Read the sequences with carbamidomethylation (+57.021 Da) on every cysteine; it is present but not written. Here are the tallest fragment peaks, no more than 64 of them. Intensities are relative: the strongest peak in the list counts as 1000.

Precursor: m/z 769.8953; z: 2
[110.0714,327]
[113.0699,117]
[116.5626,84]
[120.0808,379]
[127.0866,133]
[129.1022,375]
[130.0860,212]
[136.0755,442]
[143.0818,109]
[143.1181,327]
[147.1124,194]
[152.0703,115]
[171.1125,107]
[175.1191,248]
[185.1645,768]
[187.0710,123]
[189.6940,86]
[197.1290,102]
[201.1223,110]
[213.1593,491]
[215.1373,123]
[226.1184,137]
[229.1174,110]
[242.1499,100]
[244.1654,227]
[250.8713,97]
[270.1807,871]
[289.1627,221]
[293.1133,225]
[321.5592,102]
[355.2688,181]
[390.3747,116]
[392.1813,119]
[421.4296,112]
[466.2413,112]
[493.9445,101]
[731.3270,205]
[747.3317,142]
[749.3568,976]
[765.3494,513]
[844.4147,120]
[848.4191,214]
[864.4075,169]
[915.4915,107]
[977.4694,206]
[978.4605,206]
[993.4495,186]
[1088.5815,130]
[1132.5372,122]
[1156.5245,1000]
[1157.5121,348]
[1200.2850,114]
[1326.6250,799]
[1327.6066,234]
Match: VIGIYEVP(+15.99)AYENR (0.60)
Peak annotations: 136.0755 immonium Y; 143.1181 internal IG-CO; 171.1125 internal IG; 175.1191 y1+; 185.1645 a2+; 201.1223 internal EV-CO; 213.1593 b2+; 229.1174 internal EV; 270.1807 b3+; 289.1627 y2+; 293.1133 internal YE; 392.1813 internal YEV; 747.3317 y6-H2O+; 765.3494 y6+; 864.4075 y7+; 993.4495 y8+; 1156.5245 y9+; 1326.6250 y11+

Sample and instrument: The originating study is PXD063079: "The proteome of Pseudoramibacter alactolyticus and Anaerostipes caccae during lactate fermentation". Species in the dataset: Anaerostipes caccae and Pseudoramibacter alactolyticus. Proteins were proteolysed with trypsin. Mass spectrometer Q Exactive, fragmentation HCD.